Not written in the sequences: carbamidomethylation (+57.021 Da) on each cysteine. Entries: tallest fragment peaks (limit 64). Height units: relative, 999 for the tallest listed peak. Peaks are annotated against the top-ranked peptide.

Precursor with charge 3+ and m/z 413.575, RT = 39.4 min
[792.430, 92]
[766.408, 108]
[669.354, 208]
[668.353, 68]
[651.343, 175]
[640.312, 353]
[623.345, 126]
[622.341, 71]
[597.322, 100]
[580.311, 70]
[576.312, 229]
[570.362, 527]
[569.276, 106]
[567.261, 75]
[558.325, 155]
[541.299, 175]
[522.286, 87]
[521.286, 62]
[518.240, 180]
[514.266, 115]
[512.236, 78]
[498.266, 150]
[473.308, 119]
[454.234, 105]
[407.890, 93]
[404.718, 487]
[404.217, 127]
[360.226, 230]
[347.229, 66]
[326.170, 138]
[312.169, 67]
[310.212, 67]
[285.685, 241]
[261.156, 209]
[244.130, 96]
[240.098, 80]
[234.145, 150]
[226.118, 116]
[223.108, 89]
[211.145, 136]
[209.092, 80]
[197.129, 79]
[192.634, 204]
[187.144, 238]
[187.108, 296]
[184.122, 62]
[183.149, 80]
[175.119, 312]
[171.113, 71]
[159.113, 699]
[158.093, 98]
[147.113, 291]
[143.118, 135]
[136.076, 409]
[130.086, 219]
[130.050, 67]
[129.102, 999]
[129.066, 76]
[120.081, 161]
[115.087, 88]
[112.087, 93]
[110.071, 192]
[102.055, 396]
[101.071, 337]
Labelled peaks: 129.102 y1-18, 570.362 y5, 102.055 immonium E, 101.071 immonium Q, 147.113 y1, 285.685 y5^2, 360.226 y3, 130.086 y1-17, 261.156 y2, 669.354 b6, 651.343 b6-18, 541.299 b5, 326.170 PVE internal, 473.308 y4, 766.408 b7, 244.130 y2-17, 310.212 PLV internal
Assignment: KSPVEQPLVNK (almost certain)
Chemical formula: C55H95N15O17
Observed mass: 1237.703 Da

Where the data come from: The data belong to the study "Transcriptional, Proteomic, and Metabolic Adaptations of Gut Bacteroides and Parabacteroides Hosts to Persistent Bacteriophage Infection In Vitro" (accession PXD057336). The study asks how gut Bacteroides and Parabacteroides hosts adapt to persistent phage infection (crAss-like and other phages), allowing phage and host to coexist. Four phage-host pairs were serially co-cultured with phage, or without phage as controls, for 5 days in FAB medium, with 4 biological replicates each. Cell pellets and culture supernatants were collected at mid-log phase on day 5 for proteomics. Cleaved with trypsin. Note that the data were acquired on Orbitrap Exploris 480 with HCD fragmentation.